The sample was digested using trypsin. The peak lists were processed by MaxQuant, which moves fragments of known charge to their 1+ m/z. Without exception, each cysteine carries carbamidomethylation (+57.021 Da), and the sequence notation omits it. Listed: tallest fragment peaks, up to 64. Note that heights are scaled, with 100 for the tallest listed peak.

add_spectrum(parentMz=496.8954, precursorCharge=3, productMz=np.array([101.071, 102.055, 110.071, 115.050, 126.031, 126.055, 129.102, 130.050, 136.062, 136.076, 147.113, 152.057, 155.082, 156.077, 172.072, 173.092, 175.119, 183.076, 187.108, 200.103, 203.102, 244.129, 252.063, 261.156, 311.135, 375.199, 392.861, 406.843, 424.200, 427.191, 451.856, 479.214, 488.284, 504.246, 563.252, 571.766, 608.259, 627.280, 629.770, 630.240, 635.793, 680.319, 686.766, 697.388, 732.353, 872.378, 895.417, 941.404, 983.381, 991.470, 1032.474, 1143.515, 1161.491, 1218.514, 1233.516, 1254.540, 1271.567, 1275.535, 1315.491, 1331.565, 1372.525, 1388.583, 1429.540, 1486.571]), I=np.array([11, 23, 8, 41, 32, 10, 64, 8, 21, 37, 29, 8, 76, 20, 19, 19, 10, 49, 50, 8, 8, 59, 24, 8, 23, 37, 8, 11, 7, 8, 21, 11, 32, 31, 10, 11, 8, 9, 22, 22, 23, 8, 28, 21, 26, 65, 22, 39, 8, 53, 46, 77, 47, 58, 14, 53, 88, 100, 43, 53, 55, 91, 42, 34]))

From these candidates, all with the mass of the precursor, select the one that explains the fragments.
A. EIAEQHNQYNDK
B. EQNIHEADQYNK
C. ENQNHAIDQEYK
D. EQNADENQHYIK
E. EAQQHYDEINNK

Chosen: E (EAQQHYDEINNK). Tally of matched b and y ions: 2 for A, 3 for B, 2 for C, 2 for D and 8 for E.

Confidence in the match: confident, 99%
Fragment matches: 1271.567: y10-NH3, 1143.515: y9-NH3, 129.102: y1-H2O, 244.129: y2-NH3, 183.076: b2-H2O, 1032.474: y8, 136.076: immonium Y, 375.199: y3, 488.284: y4, 147.113: y1, 732.353: y6, 311.135: b3-H2O, 102.055: a1, 635.793: y10-H2O++, 895.417: y7, 173.092: a2, 101.071: immonium Q, 571.766: y9-H2O++, 110.071: immonium H, 680.319: y11++, 261.156: y2, 983.381: b8-H2O